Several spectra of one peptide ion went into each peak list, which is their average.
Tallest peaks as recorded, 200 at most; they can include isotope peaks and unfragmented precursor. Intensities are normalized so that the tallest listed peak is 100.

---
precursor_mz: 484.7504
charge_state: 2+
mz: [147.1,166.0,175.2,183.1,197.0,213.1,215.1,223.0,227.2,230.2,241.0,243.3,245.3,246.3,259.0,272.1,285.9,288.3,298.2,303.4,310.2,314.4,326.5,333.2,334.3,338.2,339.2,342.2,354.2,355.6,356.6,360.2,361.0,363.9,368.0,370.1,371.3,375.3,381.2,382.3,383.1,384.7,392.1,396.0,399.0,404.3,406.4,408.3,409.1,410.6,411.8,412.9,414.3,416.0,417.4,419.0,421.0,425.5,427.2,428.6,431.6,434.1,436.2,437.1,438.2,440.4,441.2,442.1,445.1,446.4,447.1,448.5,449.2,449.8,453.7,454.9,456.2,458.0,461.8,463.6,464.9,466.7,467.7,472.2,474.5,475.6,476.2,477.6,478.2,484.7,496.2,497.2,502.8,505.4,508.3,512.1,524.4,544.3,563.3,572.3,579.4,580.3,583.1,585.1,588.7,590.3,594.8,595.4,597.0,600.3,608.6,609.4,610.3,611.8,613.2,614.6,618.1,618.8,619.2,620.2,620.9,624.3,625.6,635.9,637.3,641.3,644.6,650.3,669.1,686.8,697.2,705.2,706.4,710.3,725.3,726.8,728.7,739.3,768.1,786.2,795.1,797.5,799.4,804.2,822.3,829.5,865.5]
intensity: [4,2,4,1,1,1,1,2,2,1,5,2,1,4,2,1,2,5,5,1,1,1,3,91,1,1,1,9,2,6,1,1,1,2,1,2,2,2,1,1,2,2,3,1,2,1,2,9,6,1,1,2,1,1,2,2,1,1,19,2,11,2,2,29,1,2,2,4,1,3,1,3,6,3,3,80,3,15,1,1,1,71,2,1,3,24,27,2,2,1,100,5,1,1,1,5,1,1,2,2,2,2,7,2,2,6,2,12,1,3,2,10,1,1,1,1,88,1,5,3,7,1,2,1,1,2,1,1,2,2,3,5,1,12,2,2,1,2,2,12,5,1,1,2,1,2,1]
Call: EETLYSVK - very strong
Mods: none | Formula: C43H69N9O16 | Matched intensity: 41% | Bond coverage: 6 of 7 | Protein match: Probable peptidyl-prolyl cis-trans isomerase C27F1.06c (SPAC27F1.06c, Q10175) | Residues: 4-11
Explained peaks:
147.1	y1 +K
246.3	y2 +V
333.2	y3 +S
496.2	y4 +Y
609.4	y5 +L
710.3	y6 +T
259.0	b2 +EE
478.2	y4-H2O
241.0	b2-H2O
342.2	b3-H2O
618.1	b5-H2O
705.2	b6-H2O
475.6	prec-H2O(2+)
497.2	y4 13C
610.3	y5 13C

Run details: The sample derives from Schizosaccharomyces pombe. Fragmentation mode: CID. Fragment m/z values are accurate only to about 0.5.